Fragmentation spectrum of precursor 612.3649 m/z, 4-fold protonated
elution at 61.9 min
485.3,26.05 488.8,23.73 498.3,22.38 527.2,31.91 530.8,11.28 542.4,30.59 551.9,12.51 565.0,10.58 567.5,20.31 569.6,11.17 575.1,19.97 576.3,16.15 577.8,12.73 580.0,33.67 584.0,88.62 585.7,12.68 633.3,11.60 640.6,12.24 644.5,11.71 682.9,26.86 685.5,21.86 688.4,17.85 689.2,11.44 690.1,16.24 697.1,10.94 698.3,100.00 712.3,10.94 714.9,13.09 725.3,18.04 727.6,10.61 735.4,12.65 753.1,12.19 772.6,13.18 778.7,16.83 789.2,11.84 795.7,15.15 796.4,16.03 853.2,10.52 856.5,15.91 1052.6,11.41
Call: DENLKKNIKVLVPVNEKPQKL [very high]
PTMs: none
Chemical formula: C110H192N30O32
Monoisotopic mass: 2445.4319 Da
Intensity explained: 35%
Backbone bonds with an ion: 6 of 20
Organism: Schizosaccharomyces pombe
Precursor neutral mass: 2445.430 Da
Stretches of unproven order: D1-N3, L4-K9, V10-V12, P13-V14, E16-K17, P18-L21
Peak identities: 485.3 y4 | 498.3 y13+++ or b13+++ | 527.2 y9++ | 542.4 b9++ | 682.9 y12++ | 697.1 y18+++ | 698.3 b12++ | 853.2 b15++ | 856.5 y7 | 1052.6 y9

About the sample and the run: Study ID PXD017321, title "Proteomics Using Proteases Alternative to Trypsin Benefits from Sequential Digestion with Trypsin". Sample origin: Schizosaccharomyces pombe OY26. Conditions of this sample: strain: oy26; material: whole cell lysate; extract: in-gel digest with AspN. Protease for the digest: Asp-N. The spectra come from LTQ Orbitrap Elite, and fragmentation was by CID. Low-resolution MS/MS; allow 0.5 m/z on fragment masses.